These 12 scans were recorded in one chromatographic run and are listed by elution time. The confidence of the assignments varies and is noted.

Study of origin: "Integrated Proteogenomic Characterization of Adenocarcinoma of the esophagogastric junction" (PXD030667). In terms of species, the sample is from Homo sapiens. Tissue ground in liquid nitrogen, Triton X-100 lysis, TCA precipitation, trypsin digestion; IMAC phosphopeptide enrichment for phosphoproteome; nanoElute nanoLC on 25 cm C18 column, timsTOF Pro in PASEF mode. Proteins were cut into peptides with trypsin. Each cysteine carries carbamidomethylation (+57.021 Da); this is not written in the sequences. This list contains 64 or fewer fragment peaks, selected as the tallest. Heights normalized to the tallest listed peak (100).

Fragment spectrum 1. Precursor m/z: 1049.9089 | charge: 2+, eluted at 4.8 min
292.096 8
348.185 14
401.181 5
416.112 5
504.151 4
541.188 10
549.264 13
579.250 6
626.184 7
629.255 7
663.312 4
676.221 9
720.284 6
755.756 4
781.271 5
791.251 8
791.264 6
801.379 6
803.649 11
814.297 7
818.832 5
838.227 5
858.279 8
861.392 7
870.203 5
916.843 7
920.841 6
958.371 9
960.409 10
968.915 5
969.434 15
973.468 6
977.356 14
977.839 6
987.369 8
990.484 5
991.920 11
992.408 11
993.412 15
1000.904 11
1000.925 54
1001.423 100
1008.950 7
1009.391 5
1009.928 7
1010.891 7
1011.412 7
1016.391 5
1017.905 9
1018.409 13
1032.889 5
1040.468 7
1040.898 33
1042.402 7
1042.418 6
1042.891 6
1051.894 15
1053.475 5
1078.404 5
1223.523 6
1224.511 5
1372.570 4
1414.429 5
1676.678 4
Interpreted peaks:
348.185  y3 +NSK
549.264  y5 +NS
663.312  y6 +N
1223.523  y13
541.188  b5
977.356  y20-NH3^2
858.279  b8-H2O
1009.391  b11-H3PO4
1000.925  precursor-H3PO4^2
1040.898  precursor-H2O^2
1001.423  precursor-H3PO4^2+i
Call: KMS[+79.9663]GGSTM[+15.9949]SSGGGNTNNSNSK - toss-up or KMSGGS[+79.9663]TM[+15.9949]SSGGGNTNNSNSK - long shot or KM[+15.9949]S[+79.9663]GGSTMSSGGGNTNNSNSK - long shot or KMSGGST[+79.9663]M[+15.9949]SSGGGNTNNSNSK - long shot
Species: Homo sapiens

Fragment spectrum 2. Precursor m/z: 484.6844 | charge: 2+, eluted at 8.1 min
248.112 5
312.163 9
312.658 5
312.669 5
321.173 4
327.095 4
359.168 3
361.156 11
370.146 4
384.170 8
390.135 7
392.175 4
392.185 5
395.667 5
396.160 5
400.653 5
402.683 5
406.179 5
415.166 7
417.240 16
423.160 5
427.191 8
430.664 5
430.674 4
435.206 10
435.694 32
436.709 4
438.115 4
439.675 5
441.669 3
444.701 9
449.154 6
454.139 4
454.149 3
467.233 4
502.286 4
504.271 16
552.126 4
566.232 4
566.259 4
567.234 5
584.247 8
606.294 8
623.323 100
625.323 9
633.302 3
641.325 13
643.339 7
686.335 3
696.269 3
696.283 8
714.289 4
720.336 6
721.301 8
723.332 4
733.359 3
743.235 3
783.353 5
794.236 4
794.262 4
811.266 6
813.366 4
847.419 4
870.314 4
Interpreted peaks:
417.240  y3 +LER
584.247  y4 +S[+79.9663]
721.301  y5 +H
361.156  y5^2
552.126  b4
794.262  b6 +LE
566.232  y4-H2O
623.323  y5-H3PO4
312.163  y5-H3PO4^2
783.353  y6-H3PO4
392.185  y6-H3PO4^2
454.149  b4-H3PO4
567.234  b5-H3PO4
696.283  b6-H3PO4
435.694  precursor-H3PO4^2
Call: SCHS[+79.9663]LER - very likely or S[+79.9663]CHSLER - long shot
Mods: phosphorylation on S4
Intensity explained: 46%
Bond coverage: 4 of 6
Species: Homo sapiens
Order not shown by the fragments: S1-C2, L5-E6

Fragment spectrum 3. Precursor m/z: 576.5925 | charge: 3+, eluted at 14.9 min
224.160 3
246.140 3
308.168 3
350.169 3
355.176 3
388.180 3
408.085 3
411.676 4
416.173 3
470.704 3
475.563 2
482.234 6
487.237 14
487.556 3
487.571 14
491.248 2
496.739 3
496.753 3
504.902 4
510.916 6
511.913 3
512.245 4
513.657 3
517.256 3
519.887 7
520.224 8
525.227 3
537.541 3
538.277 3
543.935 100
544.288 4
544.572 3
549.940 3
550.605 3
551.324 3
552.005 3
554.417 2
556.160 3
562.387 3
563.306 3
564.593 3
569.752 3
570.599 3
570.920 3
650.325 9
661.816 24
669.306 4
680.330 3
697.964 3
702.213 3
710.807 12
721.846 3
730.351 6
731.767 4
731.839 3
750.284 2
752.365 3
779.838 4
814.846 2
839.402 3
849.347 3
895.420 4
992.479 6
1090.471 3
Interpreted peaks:
849.347  y7
1090.471  y10 +PGS
710.807  y13^2 +SDK
814.846  y15^2 +AH
308.168  b3 +VAH
650.325  y6-H3PO4
416.173  y7-H2O^2
895.420  y9-H3PO4
992.479  y10-H3PO4
496.739  y10-H3PO4^2
661.816  y13-H3PO4^2
730.351  y14-H3PO4^2
482.234  b10-NH3^2
543.935  precursor-H3PO4^3
570.599  precursor-H2O^3
570.920  precursor-NH3^3
Call: VAHSDKPGSTSTAS[+79.9663]FR - toss-up or VAHSDKPGSTS[+79.9663]TASFR - long shot or VAHSDKPGSTST[+79.9663]ASFR - long shot
Species: Homo sapiens

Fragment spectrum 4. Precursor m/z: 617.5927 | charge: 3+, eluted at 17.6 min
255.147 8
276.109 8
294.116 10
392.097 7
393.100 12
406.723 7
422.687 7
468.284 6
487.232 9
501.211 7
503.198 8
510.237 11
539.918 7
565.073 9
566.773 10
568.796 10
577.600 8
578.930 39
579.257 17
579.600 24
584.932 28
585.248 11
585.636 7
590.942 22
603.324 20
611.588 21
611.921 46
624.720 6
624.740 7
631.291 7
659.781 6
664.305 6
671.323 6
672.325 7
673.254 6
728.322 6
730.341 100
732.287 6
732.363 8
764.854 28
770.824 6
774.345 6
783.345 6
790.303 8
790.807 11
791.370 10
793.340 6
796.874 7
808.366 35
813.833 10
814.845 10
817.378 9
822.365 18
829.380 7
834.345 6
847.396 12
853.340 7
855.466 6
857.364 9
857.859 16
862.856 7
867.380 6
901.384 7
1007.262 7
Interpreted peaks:
603.324  y5
732.363  y6 +E
847.396  y7 +D
566.773  y9^2 +ER
631.291  y10^2 +E
730.341  y12^2 +PT
487.232  y12^3
813.833  y13^2 +S[+79.9663]
857.364  y14^2 +S
392.097  b3 +HSS[+79.9663]
624.720  b10^2
673.254  b11^2 +P
790.303  b13^2 +AY
255.147  y2-NH3
829.380  y7-H2O
764.854  y13-H3PO4^2
808.366  y14-H3PO4^2
294.116  b3-H3PO4
659.781  b12-H3PO4^2
584.932  precursor-H3PO4^3
611.588  precursor-H2O^3
611.921  precursor-NH3^3
728.322  internal PTEERD
790.807  b13^2+i
857.859  y14^2+i
Call: HSS[+79.9663]PTEERDEPAYPR - near certain
Mods: phosphorylation on S3
Intensity explained: 54%
Bond coverage: 10 of 14
Species: Homo sapiens
Order not shown by the fragments: P4-T5, E7-R8, A12-Y13, P14-R15

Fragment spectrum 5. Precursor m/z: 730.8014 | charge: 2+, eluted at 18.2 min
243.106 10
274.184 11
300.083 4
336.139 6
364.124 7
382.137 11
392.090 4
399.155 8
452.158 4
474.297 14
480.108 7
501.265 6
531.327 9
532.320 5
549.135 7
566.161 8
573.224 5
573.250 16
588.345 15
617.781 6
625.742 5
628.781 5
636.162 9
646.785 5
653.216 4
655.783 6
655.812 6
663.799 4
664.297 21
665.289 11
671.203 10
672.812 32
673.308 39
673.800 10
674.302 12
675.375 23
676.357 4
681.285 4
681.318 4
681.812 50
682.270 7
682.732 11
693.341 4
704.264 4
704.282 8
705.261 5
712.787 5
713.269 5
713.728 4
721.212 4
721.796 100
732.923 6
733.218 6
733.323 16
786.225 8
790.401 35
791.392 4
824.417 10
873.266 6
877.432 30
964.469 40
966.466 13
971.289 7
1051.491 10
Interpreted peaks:
274.184  y2 +VR
474.297  y4 +SI
531.327  y5 +G
588.345  y6 +G
675.375  y7 +S
790.401  y8 +D
877.432  y9 +S
964.469  y10 +S
1051.491  y11 +S
243.106  b2 +QN
671.203  b6
786.225  b7 +D
873.266  b8 +S
617.781  y13-H3PO4^2
392.090  b3-H2O
399.155  b4-H3PO4
480.108  b4-NH3
566.161  b5-H2O
573.224  b6-H3PO4
681.812  precursor-H3PO4^2
721.796  precursor-H2O^2
Call: QNS[+79.9663]SSSDSGGSIVR - very likely or QNSS[+79.9663]SSDSGGSIVR - long shot
Mods: phosphorylation on S3
Intensity explained: 52%
Bond coverage: 10 of 13
Species: Homo sapiens
Order not shown by the fragments: Q1-N2, S11-I12, V13-R14

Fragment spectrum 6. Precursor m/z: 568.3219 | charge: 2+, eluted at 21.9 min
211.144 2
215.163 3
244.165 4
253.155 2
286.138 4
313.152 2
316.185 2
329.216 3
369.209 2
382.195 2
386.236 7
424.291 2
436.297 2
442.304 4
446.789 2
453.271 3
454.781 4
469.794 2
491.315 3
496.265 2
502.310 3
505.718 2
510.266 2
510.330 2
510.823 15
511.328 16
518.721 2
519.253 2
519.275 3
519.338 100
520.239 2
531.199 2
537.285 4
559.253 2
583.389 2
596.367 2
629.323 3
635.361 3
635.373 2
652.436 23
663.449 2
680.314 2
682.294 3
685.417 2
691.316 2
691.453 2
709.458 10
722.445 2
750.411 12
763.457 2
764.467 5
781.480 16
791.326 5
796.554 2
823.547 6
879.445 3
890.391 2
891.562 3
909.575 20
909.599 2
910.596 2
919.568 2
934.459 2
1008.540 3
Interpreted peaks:
750.411  y6
879.445  y7 +E
386.236  b3 +KKE
596.367  b5 +PL
709.458  b6 +I
329.216  y3-H3PO4
442.304  y4-H3PO4
635.361  y5-H2O
652.436  y6-H3PO4
781.480  y7-H3PO4
909.575  y8-H3PO4
369.209  b3-NH3
691.453  b6-H2O
891.562  b8-H3PO4
519.338  precursor-H3PO4^2
211.144  internal PL
Call: KKEPLILS[+79.9663]K - toss-up or KKEPLIIS[+79.9663]K - toss-up

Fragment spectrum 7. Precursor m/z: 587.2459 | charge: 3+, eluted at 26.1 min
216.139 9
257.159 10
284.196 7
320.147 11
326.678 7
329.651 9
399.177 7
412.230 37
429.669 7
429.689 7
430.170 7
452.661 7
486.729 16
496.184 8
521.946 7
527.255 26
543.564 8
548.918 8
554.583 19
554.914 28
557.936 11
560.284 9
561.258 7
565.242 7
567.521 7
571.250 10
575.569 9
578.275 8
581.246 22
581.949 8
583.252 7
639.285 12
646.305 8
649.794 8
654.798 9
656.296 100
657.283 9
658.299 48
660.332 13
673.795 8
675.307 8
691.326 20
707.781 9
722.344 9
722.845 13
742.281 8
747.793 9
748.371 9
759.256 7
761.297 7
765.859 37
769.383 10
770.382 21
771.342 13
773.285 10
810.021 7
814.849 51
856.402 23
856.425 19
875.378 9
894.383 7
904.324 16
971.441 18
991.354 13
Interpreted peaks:
412.230  y3 +HQK
527.255  y4 +D
656.296  y5 +E
769.383  y6 +L
856.425  y7 +S
971.441  y8 +D
771.342  y12^2
814.849  y13^2 +S
904.324  b7
452.661  b7^2
991.354  b8 +S
496.184  b8^2
257.159  y2-H2O
658.299  y11-H3PO4^2
722.344  y12-H3PO4^2
765.859  y13-H3PO4^2
691.326  b6-H3PO4
554.583  precursor-H3PO4^3
581.246  precursor-H2O^3
554.914  precursor-H3PO4^3+i
722.845  y12-H3PO4^2+i
Call: MSKS[+79.9663]QFDSLEDHQK - near certain
Mods: phosphorylation on S4
Intensity explained: 57%
Bond coverage: 8 of 13
Species: Homo sapiens
Order not shown by the fragments: K3-F6, H12-K14

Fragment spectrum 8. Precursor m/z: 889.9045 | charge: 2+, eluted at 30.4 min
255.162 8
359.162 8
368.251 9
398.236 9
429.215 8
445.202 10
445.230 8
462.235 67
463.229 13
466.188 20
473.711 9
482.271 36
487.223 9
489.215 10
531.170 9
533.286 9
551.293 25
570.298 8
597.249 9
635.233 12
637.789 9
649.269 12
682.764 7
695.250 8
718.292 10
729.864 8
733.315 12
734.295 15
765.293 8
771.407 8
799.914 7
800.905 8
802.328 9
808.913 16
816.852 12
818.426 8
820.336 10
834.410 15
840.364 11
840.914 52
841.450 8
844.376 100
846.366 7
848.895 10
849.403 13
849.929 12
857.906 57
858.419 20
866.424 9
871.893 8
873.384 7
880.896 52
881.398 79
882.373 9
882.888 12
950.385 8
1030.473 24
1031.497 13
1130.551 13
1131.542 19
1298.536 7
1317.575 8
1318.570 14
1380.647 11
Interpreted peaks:
462.235  y4
1130.551  y10
482.271  b4
649.269  b5 +S[+79.9663]
473.711  b8^2 +PEA
1317.575  b11 +EEL
816.852  b14^2 +PAM[+15.9949]
398.236  y4-CH4SO
551.293  b5-H3PO4
840.914  precursor-H3PO4^2
857.906  precursor-CH4SO^2
880.896  precursor-H2O^2
881.398  precursor-NH3^2
429.215  internal LPAM[+15.9949]
Call: RPLDS[+79.9663]PEAEELPAM[+15.9949]K - very likely
Mods: phosphorylation on S5 and oxidation on M14
Intensity explained: 41%
Bond coverage: 5 of 14
Species: Homo sapiens
Order not shown by the fragments: R1-D4, P6-A8, E9-L11, P12-M14

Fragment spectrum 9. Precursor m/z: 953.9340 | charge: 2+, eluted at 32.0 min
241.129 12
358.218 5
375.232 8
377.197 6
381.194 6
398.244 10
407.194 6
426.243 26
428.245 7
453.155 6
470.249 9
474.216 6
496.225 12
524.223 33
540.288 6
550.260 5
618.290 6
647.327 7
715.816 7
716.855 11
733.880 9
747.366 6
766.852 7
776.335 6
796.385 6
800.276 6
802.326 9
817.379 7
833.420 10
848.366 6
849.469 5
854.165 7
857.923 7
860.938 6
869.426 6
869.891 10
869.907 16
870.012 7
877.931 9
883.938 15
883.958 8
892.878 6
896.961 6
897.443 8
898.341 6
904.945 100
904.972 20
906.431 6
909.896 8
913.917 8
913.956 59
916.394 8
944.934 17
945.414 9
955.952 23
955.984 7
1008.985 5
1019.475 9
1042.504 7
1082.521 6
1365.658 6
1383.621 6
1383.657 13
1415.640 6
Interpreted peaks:
377.197  y3 +MAR
817.379  y7
1383.657  y13
524.223  b4
1019.475  b9
1415.640  b13
474.216  y4-H2O
1042.504  y10-H2O
1365.658  y13-H2O
426.243  b4-H3PO4
716.855  b14-H3PO4^2
496.225  a4
904.945  precursor-H3PO4^2
944.934  precursor-H2O^2
945.414  precursor-NH3^2
Call: VTRS[+79.9663]PPETAAPVEDMAR - very likely
Mods: phosphorylation on S4
Intensity explained: 37%
Bond coverage: 5 of 16
Order not shown by the fragments: V1-S4, P5-A9, P11-E13, M15-R17

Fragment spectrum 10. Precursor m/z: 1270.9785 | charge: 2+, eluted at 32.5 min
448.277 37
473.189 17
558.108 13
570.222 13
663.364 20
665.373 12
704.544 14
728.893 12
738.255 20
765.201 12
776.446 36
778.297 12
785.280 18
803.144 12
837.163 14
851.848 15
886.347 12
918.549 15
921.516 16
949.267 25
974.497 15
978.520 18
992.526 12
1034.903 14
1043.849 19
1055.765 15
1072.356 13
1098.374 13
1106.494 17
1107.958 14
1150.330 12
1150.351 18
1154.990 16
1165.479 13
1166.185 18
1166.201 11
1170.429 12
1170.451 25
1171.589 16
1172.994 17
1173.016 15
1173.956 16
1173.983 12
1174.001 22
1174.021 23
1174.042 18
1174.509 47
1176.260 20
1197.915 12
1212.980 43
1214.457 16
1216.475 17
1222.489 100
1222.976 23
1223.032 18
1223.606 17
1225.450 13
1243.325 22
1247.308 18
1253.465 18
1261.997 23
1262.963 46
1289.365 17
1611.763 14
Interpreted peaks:
448.277  y4
663.364  y6 +SQ
776.446  y7 +L
992.526  y9 +TD
1176.260  b9
1247.308  b10 +A
1197.915  b21^2
974.497  y9-H2O
949.267  b8-H3PO4
1261.997  precursor-H2O^2
Call: DS[+79.9663]HS[+79.9663]SEEDEASSQTDLSQTISK - long shot or DSHS[+79.9663]S[+79.9663]EEDEASSQTDLSQTISK - long shot or DS[+79.9663]HSS[+79.9663]EEDEASSQTDLSQTISK - long shot
Species: Homo sapiens

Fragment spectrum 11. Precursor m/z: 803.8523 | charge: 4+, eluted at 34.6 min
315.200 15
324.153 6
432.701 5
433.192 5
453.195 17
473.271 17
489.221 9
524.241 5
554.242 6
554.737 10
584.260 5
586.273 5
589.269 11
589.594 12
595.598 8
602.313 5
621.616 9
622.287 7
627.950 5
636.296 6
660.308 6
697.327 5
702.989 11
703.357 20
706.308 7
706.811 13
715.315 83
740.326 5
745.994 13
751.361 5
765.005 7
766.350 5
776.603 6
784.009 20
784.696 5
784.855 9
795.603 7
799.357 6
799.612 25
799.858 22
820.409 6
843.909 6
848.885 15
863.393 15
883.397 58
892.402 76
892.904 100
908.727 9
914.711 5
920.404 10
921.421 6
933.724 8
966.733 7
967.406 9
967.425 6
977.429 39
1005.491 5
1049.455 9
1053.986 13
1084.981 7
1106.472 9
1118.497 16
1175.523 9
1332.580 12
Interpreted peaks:
315.200  y3 +PAK
473.271  y5 +GT
602.313  y6 +E
703.357  y7 +T
863.393  y8 +C
920.404  y9 +G
977.429  y10 +G
489.221  y10^2
1106.472  y11 +E
1332.580  y13 +PE
715.315  y14^2 +P
1084.981  y22^2
636.296  b11^2
784.855  b14^2 +PEA
848.885  b16^2 +AG
892.402  b17^2 +S
1053.986  b20^2 +PPE
702.989  b20^3
1118.497  b21^2 +E
745.994  b21^3
765.005  b22^3 +G
1175.523  b23^2 +G
784.009  b23^3
966.733  b28^3
706.308  y14-H2O^2
706.811  y14-NH3^2
740.326  b13-H2O^2
883.397  b17-H2O^2
799.357  precursor-H2O^4
799.612  precursor-NH3^4
324.153  internal PPE
453.195  internal PPEE
799.858  precursor-NH3^4+i
892.904  b17^2+i
Call: KS[+79.9663]SFNVSDVARPEAAGSPPEEGGCTEGTPAK - long shot or KSS[+79.9663]FNVSDVARPEAAGSPPEEGGCTEGTPAK - long shot or KSSFNVS[+79.9663]DVARPEAAGSPPEEGGCTEGTPAK - long shot
Species: Homo sapiens

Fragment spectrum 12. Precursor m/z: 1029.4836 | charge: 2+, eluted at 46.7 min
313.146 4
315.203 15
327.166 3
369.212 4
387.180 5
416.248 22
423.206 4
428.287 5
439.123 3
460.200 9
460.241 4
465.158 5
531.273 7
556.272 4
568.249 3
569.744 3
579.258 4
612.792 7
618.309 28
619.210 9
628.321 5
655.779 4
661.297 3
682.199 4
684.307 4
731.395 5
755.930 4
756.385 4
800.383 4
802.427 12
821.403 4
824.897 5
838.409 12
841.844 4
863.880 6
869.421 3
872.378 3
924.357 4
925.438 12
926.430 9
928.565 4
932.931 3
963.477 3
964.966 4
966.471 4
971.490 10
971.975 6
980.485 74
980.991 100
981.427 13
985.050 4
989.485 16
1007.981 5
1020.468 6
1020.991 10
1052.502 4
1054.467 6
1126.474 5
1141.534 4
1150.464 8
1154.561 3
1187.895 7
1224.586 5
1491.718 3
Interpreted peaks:
315.203  y3 +PAK
416.248  y4 +T
531.273  y5 +D
618.309  y6 +S
731.395  y7 +L
802.427  y8 +A
1054.467  b9
872.378  b16^2
628.321  b6-H3PO4
756.385  b7-H3PO4
924.357  b8-NH3
655.779  b12-NH3^2
863.880  b16-NH3^2
980.485  precursor-H3PO4^2
1020.468  precursor-H2O^2
980.991  precursor-H3PO4^2+i
Call: TRPGS[+79.9663]FQSLSDALSDTPAK - toss-up or T[+79.9663]RPGSFQSLSDALSDTPAK - long shot or TRPGSFQS[+79.9663]LSDALSDTPAK - long shot
Species: Homo sapiens